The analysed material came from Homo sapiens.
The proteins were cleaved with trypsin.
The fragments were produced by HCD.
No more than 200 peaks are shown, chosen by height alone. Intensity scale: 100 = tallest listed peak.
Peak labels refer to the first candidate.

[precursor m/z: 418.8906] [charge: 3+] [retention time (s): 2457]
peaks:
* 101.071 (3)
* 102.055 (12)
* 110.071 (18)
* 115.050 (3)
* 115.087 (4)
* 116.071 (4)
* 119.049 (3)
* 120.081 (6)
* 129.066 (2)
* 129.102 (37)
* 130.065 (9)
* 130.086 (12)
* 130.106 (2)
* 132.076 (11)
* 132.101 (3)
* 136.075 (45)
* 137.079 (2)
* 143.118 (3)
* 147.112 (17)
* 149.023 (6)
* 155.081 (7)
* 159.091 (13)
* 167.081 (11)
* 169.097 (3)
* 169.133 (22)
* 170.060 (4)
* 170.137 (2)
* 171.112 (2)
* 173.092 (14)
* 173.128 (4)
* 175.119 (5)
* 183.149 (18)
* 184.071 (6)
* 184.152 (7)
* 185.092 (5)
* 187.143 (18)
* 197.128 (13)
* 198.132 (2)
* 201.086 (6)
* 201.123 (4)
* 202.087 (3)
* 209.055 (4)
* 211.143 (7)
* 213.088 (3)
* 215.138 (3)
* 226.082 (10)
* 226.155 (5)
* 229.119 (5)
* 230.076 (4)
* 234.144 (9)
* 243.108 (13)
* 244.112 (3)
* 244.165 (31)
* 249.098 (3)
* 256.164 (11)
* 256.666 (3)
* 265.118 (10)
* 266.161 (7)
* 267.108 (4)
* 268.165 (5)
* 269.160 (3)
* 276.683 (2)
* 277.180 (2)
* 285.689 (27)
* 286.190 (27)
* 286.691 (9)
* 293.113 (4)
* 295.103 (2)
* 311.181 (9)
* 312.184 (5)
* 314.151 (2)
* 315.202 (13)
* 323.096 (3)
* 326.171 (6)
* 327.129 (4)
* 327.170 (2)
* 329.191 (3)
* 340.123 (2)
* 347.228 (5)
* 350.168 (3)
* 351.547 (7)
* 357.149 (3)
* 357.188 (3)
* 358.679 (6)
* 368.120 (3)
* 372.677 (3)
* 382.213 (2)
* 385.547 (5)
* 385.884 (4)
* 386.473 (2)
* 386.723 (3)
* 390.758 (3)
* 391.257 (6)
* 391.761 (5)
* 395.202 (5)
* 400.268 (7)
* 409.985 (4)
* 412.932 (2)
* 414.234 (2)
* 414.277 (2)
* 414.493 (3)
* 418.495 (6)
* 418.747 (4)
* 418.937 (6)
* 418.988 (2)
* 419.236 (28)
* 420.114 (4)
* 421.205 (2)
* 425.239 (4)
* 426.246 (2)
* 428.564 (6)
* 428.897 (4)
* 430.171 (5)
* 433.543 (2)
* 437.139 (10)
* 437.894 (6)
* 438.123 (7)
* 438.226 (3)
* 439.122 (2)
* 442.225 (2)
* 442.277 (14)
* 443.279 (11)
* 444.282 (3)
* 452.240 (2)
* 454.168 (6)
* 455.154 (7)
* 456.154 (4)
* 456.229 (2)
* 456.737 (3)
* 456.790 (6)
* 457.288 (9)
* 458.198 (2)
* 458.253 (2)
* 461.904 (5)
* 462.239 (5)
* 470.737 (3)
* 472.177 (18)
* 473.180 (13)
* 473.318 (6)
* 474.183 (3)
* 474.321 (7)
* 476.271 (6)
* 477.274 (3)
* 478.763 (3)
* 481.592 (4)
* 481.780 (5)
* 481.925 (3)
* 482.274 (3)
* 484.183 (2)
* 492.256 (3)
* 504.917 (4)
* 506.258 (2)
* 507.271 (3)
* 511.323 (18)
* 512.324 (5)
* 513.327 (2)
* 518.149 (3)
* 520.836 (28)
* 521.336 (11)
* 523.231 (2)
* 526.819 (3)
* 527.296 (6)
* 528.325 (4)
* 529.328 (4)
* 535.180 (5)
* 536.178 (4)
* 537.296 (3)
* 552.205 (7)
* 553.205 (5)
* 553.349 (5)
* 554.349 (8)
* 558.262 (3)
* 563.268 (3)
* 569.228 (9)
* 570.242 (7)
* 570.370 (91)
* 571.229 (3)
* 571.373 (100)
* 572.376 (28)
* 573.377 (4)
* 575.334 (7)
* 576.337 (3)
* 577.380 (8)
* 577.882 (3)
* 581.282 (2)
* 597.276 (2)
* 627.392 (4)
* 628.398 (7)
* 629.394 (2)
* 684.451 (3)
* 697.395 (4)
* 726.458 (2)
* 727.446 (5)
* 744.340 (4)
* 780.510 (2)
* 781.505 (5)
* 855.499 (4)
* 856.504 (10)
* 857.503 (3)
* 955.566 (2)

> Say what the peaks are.
147.112 -> y1 | 244.165 -> y2 | 315.202 -> y3 | 511.323 -> y5 | 256.164 -> y5++ | 697.395 -> y6 | 481.780 -> y8++ | 293.113 -> b2 | 430.171 -> b3 | 558.262 -> b4 | 744.340 -> b5 | 372.677 -> b5++ | 421.205 -> b6++ | 470.737 -> b7++ | 506.258 -> b8++ | 129.102 -> y1-H2O | 130.086 -> y1-NH3 | 226.155 -> y2-H2O | 537.296 -> y9-H2O++ | 265.118 -> a2 | 102.055 -> E immonium | 110.071 -> H immonium | 136.075 -> Y immonium | 159.091 -> W immonium | 130.106 -> y1-H2O 13C | 137.079 -> Y immonium 13C | 256.666 -> y5++ 13C | 512.324 -> y5 13C | 513.327 -> y5 13C2

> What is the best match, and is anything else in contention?
YEHKWPVAPK, probability 0.99
Likely interfering peptide: NQNDPLPGRIK [z=3] - 243.108 -> b2 | 357.149 -> b3 | 472.177 -> b4 | 473.318 -> y4 | 569.228 -> b5 | 570.370 -> y5 | 780.510 -> y7